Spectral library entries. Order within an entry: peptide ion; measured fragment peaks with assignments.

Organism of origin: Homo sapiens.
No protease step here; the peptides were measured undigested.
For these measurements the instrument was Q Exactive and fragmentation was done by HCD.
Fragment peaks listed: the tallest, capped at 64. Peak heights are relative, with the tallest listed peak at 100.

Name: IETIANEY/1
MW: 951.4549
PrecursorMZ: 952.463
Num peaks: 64
136.0752 8 imm Y
185.1282 9
186.0869 14
187.1439 17
213.0868 8
215.1389 24 a2
238.1183 8
243.1337 45 b2
244.0926 29
256.1288 8
286.1760 12 internal-TIA
293.1130 17 y2-H2O
298.1032 7
299.1721 10 internal-IAN
300.1551 10
308.1605 8
311.1238 10 y2
315.1296 28 internal-ANE
326.1707 79
337.1863 10
344.1812 100 b3
355.1974 6
369.1393 7
383.1918 7
397.2077 24
400.2184 10 internal-TIAN
408.1390 7
411.1887 8
411.2585 14
415.2181 40 internal-ETIA
425.1665 11 y3
428.2137 16 internal-IANE
429.2701 15 a4
433.1706 7
439.2543 31 b4-H2O
457.2650 13 b4
461.1664 10
479.1758 10 y4-NH3
482.2231 9
484.2397 7
494.2230 11
496.2024 11 y4
500.3069 7 a5
510.2921 14 b5-H2O
511.2509 14
512.2341 15
528.3021 12 b5
529.2607 21
553.2554 6
579.3136 8
592.2612 8 y5-NH3
597.3234 12
607.3086 12
623.2659 8
624.3342 7 b6-H2O
625.3177 14 b6-NH3
640.2914 11
642.3450 10 b6
658.3019 8
693.3078 6 y6-NH3
710.3344 24 y6
736.3490 7
753.3784 9 b7-H2O
771.3867 22 b7
How sure: high

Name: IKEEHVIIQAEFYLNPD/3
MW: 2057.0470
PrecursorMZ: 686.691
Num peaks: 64
167.0815 3
183.1491 2
200.1026 2 internal-QA
212.1028 2 internal-NP
213.0868 3 y2-H2O
228.1340 3 internal-LN
231.0972 100 y2
242.1497 3 internal-IQ
245.0951 5
247.0897 2
249.1596 3 internal-YL-CO
277.1542 2 internal-YL
283.1438 3 internal-FY-CO
311.0872 5
311.1390 3 internal-FY
327.1295 2 y3-H2O
328.1128 3 y3-NH3
328.1502 2
329.1477 3 internal-QAE
345.1400 5 y3
348.1551 3 internal-AEF
358.1798 2
359.1820 3
391.1972 3 internal-YLN
425.2465 2 b7^2
441.2336 3
442.2350 3
545.8159 3 b9^2
573.2377 3
574.2376 3
581.3351 5 b10^2
594.3332 2
613.8586 3
621.3237 2
622.3273 6
632.3613 2
637.3322 3 b5
645.8557 13 b11^2
658.3268 4
662.8478 2
668.3123 4
669.3130 5
705.3892 3
710.8868 2
719.3900 12 b12^2
736.3992 7 b6
744.3773 2
744.8800 2
786.9237 2
787.4211 2
800.9203 7 b13^2
801.4219 9 b13^2+i
849.4832 9 b7
857.4632 2 b14^2
857.9631 3 b14^2+i
914.9846 2
962.5654 6 b8
1090.6234 3 b9
1161.6572 2 b10
1290.7020 6 b11
1437.7692 5 b12
1438.7729 5 b12+i
1600.8268 2 b13
1601.8311 2 b13+i
How sure: high

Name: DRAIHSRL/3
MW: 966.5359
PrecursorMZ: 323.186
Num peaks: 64
110.0711 100 imm H
132.1017 4 y1
191.1034 3
200.1083 11
214.6342 8
225.6494 2
227.1142 6
227.1260 2
228.1453 2 internal-RA
244.1407 4 a2
247.1489 4
247.6451 9 y4-H2O^2
255.1086 7 b2-NH3
256.6504 37 y4^2
262.1507 22
271.1761 2 y2-NH3
272.1350 14 b2
275.1659 3
278.8396 4
279.0508 2
279.4872 10
283.1634 18
284.8431 12 y7^3
285.4909 47
288.1695 2
288.2023 4 y2
288.6710 4
291.8245 5
297.1611 8 b5^2
297.4998 2
301.8545 2
302.1887 2
303.5028 14
306.1644 2
311.5072 3
313.2338 2
315.1771 13 a3
317.1819 22 precursor-H2O^3
317.8437 2
326.1462 3 b3-NH3
340.2203 3
341.2279 3 internal-RAI
342.1884 2
343.1721 34 b3
348.7091 2 y6^2
353.6946 2
354.2194 3
357.2237 2 y3-H2O
360.1972 4
361.7063 2
375.2346 75 y3
385.2175 2
395.7357 2
399.2092 6
418.2477 3 y7-NH3^2
427.7319 4
428.2619 30 a4
456.2558 47 b4
477.2546 2
494.2829 3 y4-H2O
495.2669 3 y4-NH3
512.2471 2
512.2934 31 y4
522.2796 2
How sure: high

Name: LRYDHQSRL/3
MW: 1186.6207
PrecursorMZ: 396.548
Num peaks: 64
129.1020 17
132.1017 13 y1
136.0755 24 imm Y
163.0751 19
175.1189 6
184.0733 39
237.1120 26
242.1135 7
243.1457 5 y4-H2O^2
251.1021 7 internal-YD-CO
253.1658 14 b2-NH3
255.1226 11
261.1689 7
261.6704 10
262.1511 14
264.1378 8
270.1924 7 b2
275.6682 9
279.0969 6 internal-YD
303.1614 8
310.1797 5
317.0779 6
319.1838 5
320.1716 14 internal-RY
320.6824 15 y5^2
329.1769 100
334.1691 12 b5-H2O^2
337.6664 7
343.1744 23 b5^2
347.1734 9
351.6874 15
352.8493 18
353.1779 29
358.8524 54 y8^3
373.1819 6
374.6994 5
375.2347 45 y3
376.8649 10
378.1320 5
378.1997 5
384.8682 9
387.2158 26
390.2093 20
390.5440 25 precursor-H2O^3
390.8727 53 precursor-NH3^3
393.2055 5
407.2028 8 b6^2
413.7101 8
414.2116 8
464.2361 6
464.7369 6
476.2982 9
478.2315 13
478.7327 23
485.2831 7 y4-H2O
486.2659 16 y4-NH3
503.2933 67 y4
514.2649 5
528.2632 5
529.2614 8 y8-NH3^2
537.7735 8 y8^2
548.2823 66 b4
550.3293 12
685.3410 19 b5
How sure: high

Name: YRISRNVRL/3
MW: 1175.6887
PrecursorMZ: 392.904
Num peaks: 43
129.1018 1
132.1015 2 y1
136.0753 10 imm Y
206.0920 2
233.1314 2
234.1126 2
288.2028 1 y2
303.1451 3 b2-NH3
320.1710 2 b2
332.8735 1
335.5261 2
338.6983 2 b5^2
343.8577 2
349.2058 3
349.5338 5
355.2083 100
367.5439 1
372.7268 4 y6^2
373.2209 10
375.0492 3
376.1862 1
381.5538 2
381.8857 2
386.9002 2 precursor-H2O^3
387.2284 9 precursor-NH3^3
387.2708 2 y3
395.7195 2 b6^2
421.2546 1
429.2689 6 y7^2
431.2569 2
442.2659 2
445.2535 1 b7^2
453.7666 2
477.7934 2
490.2927 1
498.8064 6 y8-NH3^2
501.3159 3 y4
502.7881 2
514.7927 2 b8-NH3^2
523.7965 2
532.3114 2
537.3143 1
580.3378 4
How sure: high